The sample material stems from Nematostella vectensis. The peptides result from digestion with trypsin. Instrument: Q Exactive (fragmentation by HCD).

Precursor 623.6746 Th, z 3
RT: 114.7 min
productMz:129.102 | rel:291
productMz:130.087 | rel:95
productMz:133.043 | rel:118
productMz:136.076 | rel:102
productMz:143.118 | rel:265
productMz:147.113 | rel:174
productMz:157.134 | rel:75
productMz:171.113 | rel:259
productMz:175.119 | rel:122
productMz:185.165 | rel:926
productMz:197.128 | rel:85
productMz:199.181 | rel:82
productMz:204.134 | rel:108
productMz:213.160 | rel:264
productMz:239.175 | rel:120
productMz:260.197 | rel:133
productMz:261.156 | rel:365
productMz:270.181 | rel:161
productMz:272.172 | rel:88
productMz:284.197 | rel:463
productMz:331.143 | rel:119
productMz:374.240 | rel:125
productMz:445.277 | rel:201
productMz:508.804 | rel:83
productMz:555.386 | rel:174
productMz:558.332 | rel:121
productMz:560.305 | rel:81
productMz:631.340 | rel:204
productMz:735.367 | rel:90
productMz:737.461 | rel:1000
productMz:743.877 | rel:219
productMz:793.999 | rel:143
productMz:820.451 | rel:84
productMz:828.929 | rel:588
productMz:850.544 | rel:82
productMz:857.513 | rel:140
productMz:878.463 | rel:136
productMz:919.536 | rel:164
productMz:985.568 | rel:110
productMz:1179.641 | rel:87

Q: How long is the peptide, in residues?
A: 18 amino acid residues.

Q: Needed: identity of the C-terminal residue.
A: Lysine, K.

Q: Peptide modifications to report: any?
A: Yes. Modification(s): carbamidomethylation on C5.

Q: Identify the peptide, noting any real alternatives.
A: IVGIC[+57.0215]FGHQLIADALGGK
How sure: 0.99

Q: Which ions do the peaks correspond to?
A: y1 (147.113) | y2 (204.134) | y3 (261.156) | y4 (374.240) | y5 (445.277) | y6 (560.305) | y7 (631.340) | y9 (857.513) | y10 (985.568) | y12 (1179.641) | y14++ (743.877) | y16++ (828.929) | y17++ (878.463) | b2 (213.160) | b3 (270.181) | y1-H2O (129.102) | y1-NH3 (130.087) | y14-NH3++ (735.367) | a2 (185.165) | GI-CO internal (143.118) | GI internal (171.113) | GIC[+57.0215] internal (331.143) | imm(C(cam)) (133.043)

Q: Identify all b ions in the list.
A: b2 and b3.

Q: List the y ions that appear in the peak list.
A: y1, y2, y3, y4, y5, y6, y7, y9, y10, y12, y14, y16 and y17.